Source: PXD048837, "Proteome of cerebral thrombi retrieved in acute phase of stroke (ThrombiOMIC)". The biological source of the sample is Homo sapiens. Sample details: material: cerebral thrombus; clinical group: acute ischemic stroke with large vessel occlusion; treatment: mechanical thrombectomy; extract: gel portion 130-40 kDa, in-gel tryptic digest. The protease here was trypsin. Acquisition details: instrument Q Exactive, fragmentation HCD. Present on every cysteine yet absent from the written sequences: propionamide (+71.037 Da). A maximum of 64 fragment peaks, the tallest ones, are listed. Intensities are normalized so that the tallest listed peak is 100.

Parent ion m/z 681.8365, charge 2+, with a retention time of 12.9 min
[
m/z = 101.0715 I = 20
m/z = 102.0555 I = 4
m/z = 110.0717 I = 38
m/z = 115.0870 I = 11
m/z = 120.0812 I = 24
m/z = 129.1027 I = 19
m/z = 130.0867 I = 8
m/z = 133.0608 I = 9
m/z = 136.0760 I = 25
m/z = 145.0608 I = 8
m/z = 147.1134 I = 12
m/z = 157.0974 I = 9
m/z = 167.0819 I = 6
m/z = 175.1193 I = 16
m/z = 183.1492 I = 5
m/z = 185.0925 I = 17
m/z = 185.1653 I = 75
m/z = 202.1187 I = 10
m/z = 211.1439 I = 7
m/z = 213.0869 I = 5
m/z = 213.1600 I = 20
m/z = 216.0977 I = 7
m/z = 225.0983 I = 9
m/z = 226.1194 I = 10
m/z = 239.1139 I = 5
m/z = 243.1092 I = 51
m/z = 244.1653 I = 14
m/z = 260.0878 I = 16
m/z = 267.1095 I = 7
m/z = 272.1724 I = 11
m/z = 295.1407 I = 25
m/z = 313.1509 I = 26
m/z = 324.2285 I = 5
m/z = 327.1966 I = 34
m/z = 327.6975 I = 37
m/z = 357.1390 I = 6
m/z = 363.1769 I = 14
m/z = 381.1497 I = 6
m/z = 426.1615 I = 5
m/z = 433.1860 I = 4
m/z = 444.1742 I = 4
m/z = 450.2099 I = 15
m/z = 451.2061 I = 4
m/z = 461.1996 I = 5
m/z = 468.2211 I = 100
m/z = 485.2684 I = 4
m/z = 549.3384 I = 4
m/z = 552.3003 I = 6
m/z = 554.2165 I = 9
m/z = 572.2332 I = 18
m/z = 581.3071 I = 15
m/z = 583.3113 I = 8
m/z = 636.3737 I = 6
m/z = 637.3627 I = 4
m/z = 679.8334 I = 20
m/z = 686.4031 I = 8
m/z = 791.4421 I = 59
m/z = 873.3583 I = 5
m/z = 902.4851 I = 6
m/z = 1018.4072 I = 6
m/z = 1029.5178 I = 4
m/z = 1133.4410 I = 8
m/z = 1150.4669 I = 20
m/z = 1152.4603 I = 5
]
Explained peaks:
101.0715 → imm. Q
110.0717 → imm. H
145.0608 → b2
225.0983 → y2-H2O
243.1092 → y2
260.0878 → b3
295.1407 → int(PSQ-H2O)
313.1509 → int(PSQ)
324.2285 → int(PLL)
357.1390 → b4
363.1769 → int(PQH)
426.1615 → b5-H2O
444.1742 → b5
450.2099 → y4-H2O
468.2211 → y4
549.3384 → int(PLLPQ)
552.3003 → y10++
554.2165 → b6-H2O
572.2332 → b6
581.3071 → y5
636.3737 → int(PSQPLL)
686.4031 → int(PLLPQH)
791.4421 → y7
902.4851 → y8-NH3
Proposed sequence: SGDPSQPLLPQHS (prob. 99%)
Molecular formula: C58H91N17O21 | Mass error: +0.7 ppm | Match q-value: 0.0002 | Termini: one end was not made by the enzyme